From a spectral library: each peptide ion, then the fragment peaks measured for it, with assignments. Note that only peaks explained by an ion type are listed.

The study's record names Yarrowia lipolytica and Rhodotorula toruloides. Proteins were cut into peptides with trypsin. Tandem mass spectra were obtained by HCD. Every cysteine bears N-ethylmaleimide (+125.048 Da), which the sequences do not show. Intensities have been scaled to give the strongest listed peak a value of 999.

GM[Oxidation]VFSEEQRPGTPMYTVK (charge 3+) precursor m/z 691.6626
- 120.080 23 = immonium F
- 129.102 23 = y1-H2O
- 130.086 20 = y1-NH3
- 141.066 56 = b2-CH4SO
- 147.113 50 = y1
- 205.064 409 = b2
- 240.135 22 = b3-CH4SO
- 246.181 29 = y2
- 276.137 48 = a3
- 304.133 162 = b3
- 347.230 31 = y3
- 639.339 46 = y11^2+
- 670.334 244 = precursor-CH4SO^3+
- 703.861 82 = y12^2+
- 738.385 50 = y6
- 768.382 113 = y13^2+
- 802.888 32 = y14-H2O^2+
- 811.899 629 = y14^2+
- 876.428 90 = y15-H2O^2+
- 885.433 999 = y15^2+
- 925.964 43 = y16-H2O^2+
- 934.968 881 = y16^2+
- 993.511 63 = y9
Match confidence: near certain, 99%